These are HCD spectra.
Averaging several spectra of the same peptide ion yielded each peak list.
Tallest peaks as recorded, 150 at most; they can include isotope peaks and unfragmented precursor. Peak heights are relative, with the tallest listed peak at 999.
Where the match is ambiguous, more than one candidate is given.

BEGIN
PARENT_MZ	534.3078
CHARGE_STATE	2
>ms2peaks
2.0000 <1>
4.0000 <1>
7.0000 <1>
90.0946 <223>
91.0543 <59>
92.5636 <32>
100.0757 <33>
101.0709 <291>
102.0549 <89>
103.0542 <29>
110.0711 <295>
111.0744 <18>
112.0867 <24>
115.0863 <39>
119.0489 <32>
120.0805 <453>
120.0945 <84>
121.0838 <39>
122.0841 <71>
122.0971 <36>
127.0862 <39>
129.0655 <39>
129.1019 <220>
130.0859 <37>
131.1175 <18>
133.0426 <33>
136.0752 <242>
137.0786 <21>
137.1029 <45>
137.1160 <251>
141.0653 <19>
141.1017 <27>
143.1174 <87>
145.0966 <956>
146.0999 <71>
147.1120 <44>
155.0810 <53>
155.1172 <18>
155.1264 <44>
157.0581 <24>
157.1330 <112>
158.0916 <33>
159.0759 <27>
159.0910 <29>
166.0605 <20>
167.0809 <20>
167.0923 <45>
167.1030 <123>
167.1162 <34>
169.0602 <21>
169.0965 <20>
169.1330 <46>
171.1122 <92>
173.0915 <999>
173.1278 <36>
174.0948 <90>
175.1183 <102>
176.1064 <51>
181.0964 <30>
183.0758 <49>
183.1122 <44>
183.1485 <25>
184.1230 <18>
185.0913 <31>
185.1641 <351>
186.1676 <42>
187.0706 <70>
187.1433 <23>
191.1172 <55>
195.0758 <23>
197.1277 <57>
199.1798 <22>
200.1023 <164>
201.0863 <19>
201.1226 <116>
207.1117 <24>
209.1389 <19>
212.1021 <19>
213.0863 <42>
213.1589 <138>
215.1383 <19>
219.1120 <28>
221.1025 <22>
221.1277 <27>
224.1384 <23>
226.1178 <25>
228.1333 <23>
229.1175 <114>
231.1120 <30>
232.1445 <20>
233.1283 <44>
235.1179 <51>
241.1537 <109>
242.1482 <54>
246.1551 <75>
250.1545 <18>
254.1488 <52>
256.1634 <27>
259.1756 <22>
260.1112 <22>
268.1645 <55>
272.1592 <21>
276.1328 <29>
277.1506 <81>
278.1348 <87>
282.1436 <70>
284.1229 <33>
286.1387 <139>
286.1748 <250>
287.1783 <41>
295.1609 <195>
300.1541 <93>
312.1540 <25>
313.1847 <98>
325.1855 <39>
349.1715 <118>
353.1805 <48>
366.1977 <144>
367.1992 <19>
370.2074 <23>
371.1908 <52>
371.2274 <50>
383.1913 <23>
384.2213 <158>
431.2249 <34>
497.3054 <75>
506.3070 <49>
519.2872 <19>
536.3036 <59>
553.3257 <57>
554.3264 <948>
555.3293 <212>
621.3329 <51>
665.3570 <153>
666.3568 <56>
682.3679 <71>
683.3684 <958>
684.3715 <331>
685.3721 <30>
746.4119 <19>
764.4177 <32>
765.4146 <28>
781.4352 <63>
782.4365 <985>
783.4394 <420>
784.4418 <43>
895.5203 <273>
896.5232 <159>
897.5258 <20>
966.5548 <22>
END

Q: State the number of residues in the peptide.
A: Residues: 10.

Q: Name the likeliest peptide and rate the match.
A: TAIVEGLAQR(+10) (99%)

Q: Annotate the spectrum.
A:
- y2, 313.1847
- y3, 384.2213
- y4, 497.3054
- y5, 554.3264
- y6, 683.3684
- y7, 782.4365
- y8, 895.5203
- y9, 966.5548
- b2, 173.0915
- b3, 286.1748
- y1-H2O, 167.1162
- y6-H2O, 665.3570
- b2-H2O, 155.0810
- b3-H2O, 268.1645
- a2, 145.0966
- int GL-CO, 143.1174
- int EG-CO, 159.0759
- int EG-H2O, 169.0602
- int GL, 171.1122
- int IV-CO, 185.1641
- int EG, 187.0706
- int AQ, 200.1023
- int VE-CO, 201.1226
- int IV, 213.1589
- int VE, 229.1175
- int GLA, 242.1482
- int EGL-H2O, 282.1436
- int VEG, 286.1387
- int EGL, 300.1541
- int GLAQ, 370.2074
- int EGLA, 371.1908
- Imm-Q, 101.0709
- Imm-E, 102.0549
- a2 M+1, 146.0999
- b2 M+1, 174.0948
- int IV-CO M+1, 186.1676
- b3 M+1, 287.1783
- y5 M+1, 555.3293
- y6-H2O M+1, 666.3568
- y6 M+1, 684.3715
- y6 M+2, 685.3721
- y7 M+1, 783.4394
- y7 M+2, 784.4418
- y8 M+1, 896.5232
- y8 M+2, 897.5258

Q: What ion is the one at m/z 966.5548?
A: Ion y9 is the peak at m/z 966.5548: the last 9 residues (AIVEGLAQR), charge 1+.

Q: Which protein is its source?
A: Chaperone protein ClpB (clpB, P63284), residues 213 to 222.

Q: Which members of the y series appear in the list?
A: y2, y3, y4, y5, y6, y7, y8 and y9.